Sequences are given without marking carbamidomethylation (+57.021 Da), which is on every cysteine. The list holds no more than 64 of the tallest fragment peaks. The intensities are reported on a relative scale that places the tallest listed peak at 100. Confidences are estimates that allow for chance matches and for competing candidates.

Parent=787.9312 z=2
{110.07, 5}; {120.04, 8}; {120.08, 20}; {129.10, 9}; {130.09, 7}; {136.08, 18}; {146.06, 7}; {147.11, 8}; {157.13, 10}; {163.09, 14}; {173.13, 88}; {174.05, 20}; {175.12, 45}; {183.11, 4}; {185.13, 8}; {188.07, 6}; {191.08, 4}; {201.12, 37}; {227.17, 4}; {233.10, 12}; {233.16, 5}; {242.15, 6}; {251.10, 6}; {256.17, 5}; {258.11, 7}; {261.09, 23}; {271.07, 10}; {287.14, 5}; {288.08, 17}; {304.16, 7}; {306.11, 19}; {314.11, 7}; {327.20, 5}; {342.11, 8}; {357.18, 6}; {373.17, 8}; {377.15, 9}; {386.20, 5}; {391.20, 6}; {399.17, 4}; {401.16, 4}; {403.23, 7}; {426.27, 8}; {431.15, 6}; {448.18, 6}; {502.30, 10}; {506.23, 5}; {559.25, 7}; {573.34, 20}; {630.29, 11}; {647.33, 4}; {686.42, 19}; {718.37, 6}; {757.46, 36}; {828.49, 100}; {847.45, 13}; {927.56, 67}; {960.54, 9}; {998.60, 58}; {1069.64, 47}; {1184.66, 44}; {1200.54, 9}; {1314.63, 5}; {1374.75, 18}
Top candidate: TVW[Trp->Kynurenin]DAAVAALAVVER (probable, 90%)
Modifications: oxidation to kynurenine on W3; Theoretical neutral mass: 1573.8464 Da; Precursor error: +0.9 ppm; Explained intensity: 71%; Backbone bonds with an ion: 13 of 14; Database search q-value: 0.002; Measured neutral mass: 1573.848 Da; Stretches of unproven order: T1-V2
What each peak is: 175.12 -> y(1) +R, 304.16 -> y(2) +E, 403.23 -> y(3) +V, 502.30 -> y(4) +V, 573.34 -> y(5) +A, 686.42 -> y(6) +L, 757.46 -> y(7) +A, 828.49 -> y(8) +A, 927.56 -> y(9) +V, 998.60 -> y(10) +A, 1069.64 -> y(11) +A, 1184.66 -> y(12) +D, 1374.75 -> y(13) +W[Trp->Kynurenin], 201.12 -> b(2) +TV, 391.20 -> b(3) +W[Trp->Kynurenin], 506.23 -> b(4) +D, 287.14 -> y(2)-NH3, 386.20 -> y(3)-NH3, 183.11 -> b(2)-H2O, 559.25 -> b(5)-H2O, 630.29 -> b(6)-H2O, 173.13 -> a(2), 157.13 -> int(AL-CO), 185.13 -> int(AL), 242.15 -> int(AAV), 256.17 -> int(AAL), 258.11 -> int(DAA), 306.11 -> int(W[Trp->Kynurenin]D), 327.20 -> int(AALA), 357.18 -> int(DAAV), 377.15 -> int(W[Trp->Kynurenin]DA), 448.18 -> int(W[Trp->Kynurenin]DAA)

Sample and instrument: Organisms in this study: Spodoptera frugiperda and Trichoplusia ni. The sample: strain: Sf21; material: cells; extract: tryptic peptides, high pH reversed-phase prefractionated; method: MaxQuant Andromeda peak list, HCD FTMS. The digesting enzyme was trypsin. Processing: isotope clusters collapsed and converted to charge 1; other peaks left as measured.